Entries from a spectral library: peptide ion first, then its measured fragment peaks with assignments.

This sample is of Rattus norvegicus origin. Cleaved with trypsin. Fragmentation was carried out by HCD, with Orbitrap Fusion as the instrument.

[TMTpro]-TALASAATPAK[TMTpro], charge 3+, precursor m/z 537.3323
{120.081, 6.6}
{141.066, 20.4} int AS-H2O
{141.102, 18.7} int PA-CO
{159.077, 10.7} int AS
{162.022, 9.0}
{169.097, 9.0} int PA
{171.113, 5.9} int TP-CO
{173.093, 14.1} int AT
{179.049, 20.6}
{181.098, 8.7} int TP-H2O
{199.108, 20.5} int TP
{209.093, 4.2}
{212.103, 5.5} int ASA-H2O
{224.140, 6.0}
{225.805, 15.2}
{227.103, 16.6}
{230.114, 2.7} int ASA
{230.171, 25.9}
{232.177, 4.8}
{233.181, 9.7}
{254.150, 8.9}
{276.216, 5.8}
{290.081, 11.3}
{295.696, 14.4}
{305.215, 25.3} cleaved tag
{310.209, 29.2} y3^2
{331.215, 11.9}
{351.728, 5.6} y4-H2O^2
{360.733, 4.4} y4^2
{365.725, 41.6}
{374.731, 7.7}
{376.289, 5.4}
{387.247, 8.7} y5-H2O^2
{388.288, 8.4}
{401.244, 5.3}
{405.145, 6.5}
{406.263, 22.9} b1
{424.289, 5.8}
{434.258, 5.7}
{449.305, 5.4} a2
{451.321, 89.0} y1
{459.289, 4.5} b2-H2O
{468.279, 13.1}
{476.298, 4.7}
{477.300, 100.0} b2
{522.358, 64.6} y2
{527.316, 5.6}
{555.311, 25.4}
{562.390, 8.4} a3
{590.385, 99.6} b3
{598.389, 5.1}
{619.411, 87.7} y3
{620.322, 5.6}
{641.403, 5.3}
{661.422, 56.1} b4
{720.460, 8.8} y4
{730.443, 70.0} b5-H2O
{748.454, 33.5} b5
{749.366, 14.3}
{773.484, 4.4} y5-H2O
{791.495, 7.1} y5
{801.481, 11.2} b6-H2O
{819.490, 16.5} b6
{890.529, 8.8} b7
Chance of being right: 99%

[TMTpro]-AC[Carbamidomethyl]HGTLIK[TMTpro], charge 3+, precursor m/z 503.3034
{120.081, 15.0}
{136.076, 5.7}
{147.113, 3.4}
{155.082, 3.8}
{158.093, 4.1}
{159.077, 4.6} int GT
{175.119, 12.7}
{179.093, 4.4}
{179.170, 3.4}
{187.145, 6.7}
{195.088, 10.3} int HG
{222.157, 3.2}
{225.613, 3.5}
{226.155, 6.7}
{230.171, 19.1}
{232.141, 3.0}
{232.178, 3.9}
{233.181, 10.6}
{248.194, 3.4}
{253.076, 4.4}
{254.150, 6.9}
{270.102, 4.7} int C[Carbamidomethyl]H-CO
{277.672, 3.9}
{291.670, 9.3}
{298.097, 6.0} int C[Carbamidomethyl]H
{305.215, 25.0} cleaved tag
{320.180, 3.6}
{322.242, 4.3}
{323.177, 77.2}
{337.175, 47.0} b3^2
{348.257, 14.0} a1
{351.688, 8.2}
{365.686, 56.5} b4^2
{369.200, 4.0}
{376.252, 55.7} b1
{388.288, 7.2}
{393.206, 11.1}
{393.279, 7.2}
{394.197, 11.3}
{402.212, 10.8}
{406.263, 3.8}
{407.204, 43.4} b5-H2O^2
{416.209, 19.2} b5^2
{418.299, 3.6}
{420.242, 5.1}
{433.274, 5.2}
{445.274, 16.3}
{449.749, 14.8}
{451.321, 73.6} y1
{463.747, 2.9} b6-H2O^2
{501.316, 3.8}
{508.288, 30.1} a2
{533.302, 3.3}
{533.327, 3.6}
{535.282, 3.2}
{536.283, 100.0} b2
{557.302, 2.9}
{564.405, 37.9} y2
{645.348, 7.9} a3
{647.344, 10.3}
{673.342, 6.5} b3
{677.490, 11.6} y3
{778.537, 3.9} y4
{835.558, 5.9} y5
Chance of being right: 99%

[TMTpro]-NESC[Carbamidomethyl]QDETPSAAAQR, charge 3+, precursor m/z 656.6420
{157.098, 3.7} int PS-CO
{158.093, 3.0} y1-NH3
{167.082, 3.6} int PS-H2O
{175.119, 24.9} y1
{178.065, 8.4}
{181.061, 4.6}
{185.092, 8.3} int PS
{213.087, 7.2}
{217.082, 2.4} int ES
{225.978, 22.1}
{226.083, 4.6}
{227.067, 9.5} int DE-H2O
{230.171, 3.8}
{238.119, 9.4} int PSA-H2O
{244.094, 10.8} int QD
{245.077, 3.0} int DE
{248.071, 2.9} int SC[Carbamidomethyl]
{256.130, 4.0} int PSA
{268.141, 2.4}
{274.654, 4.4}
{277.649, 2.7}
{286.152, 2.7} y2-NH3
{291.646, 2.8}
{300.159, 2.4}
{303.178, 4.6} y2
{305.215, 3.2} cleaved tag
{309.165, 3.6}
{317.679, 2.4}
{318.170, 4.4}
{327.167, 10.6} int PSAA
{346.126, 2.5} int DET
{350.692, 8.7} y7^2
{374.215, 3.5} y3
{387.098, 7.6}
{398.204, 3.4} int PSAAA
{404.125, 3.2} int C[Carbamidomethyl]QD
{419.258, 26.6} b1
{445.253, 10.9} y4
{516.291, 15.6} y5
{520.306, 10.3} a2
{548.302, 43.3} b2
{603.323, 27.9} y6
{607.339, 4.1} a3
{617.323, 23.1} b3-H2O
{625.350, 4.1}
{635.333, 39.0} b3
{682.364, 3.1} y7-H2O
{683.347, 4.5} y7-NH3
{700.375, 100.0} y7
{704.355, 3.6}
{757.398, 8.2}
{767.368, 9.5} a4
{777.352, 3.1} b4-H2O
{795.363, 22.5} b4
{801.423, 19.5} y8
{912.453, 2.5} y9-H2O
{923.420, 2.6} b5
{930.467, 6.7} y9
{1026.026, 2.3}
{1038.450, 10.2} b6
{1045.494, 8.4} y10
{1156.516, 2.5} y11-NH3
{1167.489, 3.3} b7
{1525.404, 2.5}
Chance of being right: 99%

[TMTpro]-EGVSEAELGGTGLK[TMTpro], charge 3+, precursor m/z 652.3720
{136.076, 11.4}
{141.066, 4.5} int GT-H2O
{143.118, 4.5} int LG-CO
{159.077, 7.7} int GT
{170.093, 4.7}
{171.113, 5.2} int LG
{175.119, 6.3}
{197.129, 4.7}
{198.088, 10.0} int GGT-H2O
{199.072, 18.5} int SE-H2O
{199.108, 4.4}
{201.087, 21.7} int EA
{215.139, 5.3}
{216.099, 6.7} int GGT
{217.082, 18.1} int SE
{225.124, 5.3}
{226.188, 7.2}
{227.114, 4.2}
{230.171, 18.6}
{232.177, 3.8}
{233.180, 5.7}
{255.109, 6.9}
{295.678, 7.2}
{305.215, 18.6} cleaved tag
{311.172, 3.5}
{330.188, 11.9}
{340.199, 6.0}
{368.194, 4.1}
{381.246, 3.6} y5-H2O^2
{388.289, 6.4}
{394.710, 16.3}
{403.715, 5.1}
{406.263, 3.5} a1
{418.299, 3.9}
{434.258, 22.6} b1
{439.234, 5.5}
{450.318, 3.7}
{451.321, 100.0} y1
{452.284, 4.2}
{491.280, 29.4} b2
{532.343, 4.8}
{562.354, 14.5} a3
{564.405, 24.6} y2
{581.327, 3.6}
{590.348, 66.0} b3
{621.427, 37.7} y3
{631.412, 3.4}
{650.350, 3.8}
{659.370, 29.3} b4-H2O
{668.359, 6.6}
{677.380, 29.1} b4
{722.474, 8.3} y4
{761.485, 4.5} y5-H2O
{778.428, 6.8} a5
{779.497, 7.4} y5
{788.412, 10.5} b5-H2O
{806.423, 62.9} b5
{818.507, 8.3} y6-H2O
{836.519, 13.8} y6
{877.460, 38.7} b6
{978.508, 9.1} a7
{988.494, 3.4} b7-H2O
{1006.503, 56.0} b7
{1046.470, 3.9}
Chance of being right: 99%

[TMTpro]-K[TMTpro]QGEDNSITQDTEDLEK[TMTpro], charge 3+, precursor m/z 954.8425
{173.150, 4.2}
{173.498, 10.4}
{173.503, 4.4}
{179.170, 4.3}
{201.123, 3.9} int SI
{230.113, 10.2} int TQ
{230.170, 53.6}
{231.097, 4.0} int TE
{232.177, 10.9}
{233.180, 17.2}
{248.194, 4.8}
{305.214, 33.9} cleaved tag
{328.114, 4.9} int DTE-H2O
{345.141, 8.6} int TQD
{346.125, 6.5} int DTE
{355.264, 7.4}
{369.262, 10.4} b1^2
{388.288, 16.2}
{433.291, 11.2} b2^2
{451.320, 100.0} y1
{512.324, 5.1}
{526.323, 16.1} b4^2
{534.836, 5.4}
{562.352, 7.6} y2-H2O
{577.380, 5.0}
{580.362, 45.9} y2
{582.398, 5.0}
{583.837, 55.4} b5^2
{626.860, 4.7}
{640.858, 41.1} b6^2
{653.374, 3.9}
{670.376, 34.0}
{675.368, 27.4} b7-H2O^2
{684.374, 79.4} b7^2
{693.446, 50.7} y3
{717.913, 4.0}
{718.409, 6.9}
{726.919, 16.3}
{731.909, 13.4} b8-H2O^2
{737.516, 16.1} b1
{740.916, 25.3} b8^2
{782.435, 11.6} b9-H2O^2
{791.441, 16.3} b9^2
{808.473, 33.6} y4
{855.469, 5.7} b10^2
{865.574, 5.3} b2
{904.475, 4.0} b11-NH3^2
{912.983, 15.3} b11^2
{937.514, 16.4} y5
{949.504, 5.7}
{1005.530, 5.8}
{1010.540, 5.9}
{1038.563, 18.7} y6
{1077.531, 4.1}
{1085.539, 5.4} b14^2
{1153.589, 17.9} y7
{1166.665, 9.2} b5
{1212.625, 4.1}
{1280.706, 5.0} b6
{1281.645, 5.6} y8
{1342.680, 4.4}
{1367.739, 4.9} b7
{1382.696, 11.6} y9
{1452.828, 3.9}
Chance of being right: 99%

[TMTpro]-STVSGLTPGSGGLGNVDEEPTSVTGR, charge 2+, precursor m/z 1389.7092
{138.055, 13.5}
{158.093, 10.6} y1-NH3
{167.522, 6.9}
{173.497, 23.6}
{173.502, 24.0}
{175.119, 19.9} y1
{230.170, 18.5}
{232.140, 7.9} y2
{240.098, 6.3}
{244.129, 6.3} int VSG
{257.382, 6.9}
{258.108, 11.9}
{260.650, 6.1}
{267.512, 6.1}
{285.425, 5.8}
{286.140, 7.0} int PTS
{305.215, 14.9} cleaved tag
{333.188, 17.2} y3
{357.177, 23.9}
{357.213, 6.7} int VSGL
{392.247, 51.9} b1
{450.234, 7.3}
{465.300, 14.8} a2
{475.283, 13.6} b2-H2O
{491.264, 9.6}
{493.294, 56.0} b2
{497.086, 6.9}
{519.289, 12.7} y5
{526.261, 6.7}
{540.657, 7.2}
{555.635, 6.4}
{564.367, 28.7} a3
{574.351, 11.3} b3-H2O
{584.302, 7.6}
{592.362, 52.7} b3
{620.306, 22.2}
{620.334, 9.1} y6
{661.383, 6.9} b4-H2O
{679.394, 39.6} b4
{697.647, 7.6}
{717.389, 100.0} y7
{736.416, 50.2} b5
{771.156, 6.6}
{821.504, 30.7} a6
{843.854, 7.4}
{846.430, 29.4} y8
{849.500, 56.9} b6
{854.399, 12.5}
{904.541, 7.9}
{922.550, 18.7} a7
{932.535, 7.4} b7-H2O
{950.547, 57.2} b7
{957.465, 12.5} y9-H2O
{975.474, 70.3} y9
{1090.498, 13.5} y10
{1112.485, 9.1}
{1170.450, 6.8}
{1275.598, 41.3}
{1360.638, 7.9} y13
{1367.696, 7.6}
{1371.655, 28.7}
{1454.201, 6.7}
{1749.798, 7.4}
{1828.866, 27.3} y19
Chance of being right: 99%